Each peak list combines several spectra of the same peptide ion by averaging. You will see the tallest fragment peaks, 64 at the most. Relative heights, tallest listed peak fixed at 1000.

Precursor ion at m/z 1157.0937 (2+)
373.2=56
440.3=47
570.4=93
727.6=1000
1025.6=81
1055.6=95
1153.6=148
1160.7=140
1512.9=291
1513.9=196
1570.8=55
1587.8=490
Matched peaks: 570.4 b5, 727.6 y7, 1025.6 b20-H2O^2+, 1055.6 y10-H2O, 1153.6 b11, 1160.7 y11, 1512.9 y15, 1513.9 y15 13C
Matches: {"RNVEAAC[Carbamidomethyl]PGVVSC[Carbamidomethyl]ADILALAAR": "low"}

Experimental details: Biological source: Zea mays. Method used for fragmentation: HCD. Fragment tolerance: 0.5 m/z.